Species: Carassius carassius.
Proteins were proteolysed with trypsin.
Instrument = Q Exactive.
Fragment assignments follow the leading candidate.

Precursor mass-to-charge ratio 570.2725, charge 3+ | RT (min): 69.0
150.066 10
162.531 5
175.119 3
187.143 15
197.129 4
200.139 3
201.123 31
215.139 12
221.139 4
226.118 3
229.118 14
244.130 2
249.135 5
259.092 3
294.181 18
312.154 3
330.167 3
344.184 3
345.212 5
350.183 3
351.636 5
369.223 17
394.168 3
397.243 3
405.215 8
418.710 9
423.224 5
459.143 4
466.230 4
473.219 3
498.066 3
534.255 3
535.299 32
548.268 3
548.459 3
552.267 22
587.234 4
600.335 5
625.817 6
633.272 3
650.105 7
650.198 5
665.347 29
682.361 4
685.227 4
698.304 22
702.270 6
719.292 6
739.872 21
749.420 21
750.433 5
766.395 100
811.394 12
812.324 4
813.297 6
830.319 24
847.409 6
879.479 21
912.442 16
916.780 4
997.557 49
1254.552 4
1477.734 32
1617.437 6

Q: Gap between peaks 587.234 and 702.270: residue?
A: Observed difference: 115.036. Matching residue: aspartate (D). Residue mass: 115.027.

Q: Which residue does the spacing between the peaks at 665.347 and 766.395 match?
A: Difference 101.048, in line with threonine (T) (residue mass 101.048).

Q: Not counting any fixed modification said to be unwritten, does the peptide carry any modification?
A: None to report.

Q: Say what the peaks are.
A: 294.181 is y(2); 423.224 is y(3); 552.267 is y(4); 665.347 is y(5); 766.395 is y(6); 879.479 is y(7); 244.130 is b(2); 587.234 is b(5); 702.270 is b(6); 351.636 is b(6)++; 830.319 is b(7); 405.215 is y(3)-H2O; 534.255 is y(4)-H2O; 226.118 is b(2)-H2O; 812.324 is b(7)-H2O; 813.297 is b(7)-NH3; 459.143 is int(NNDD); 473.219 is int(TLEE)

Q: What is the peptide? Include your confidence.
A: DKNNDDQITLEEFK, very high, 99%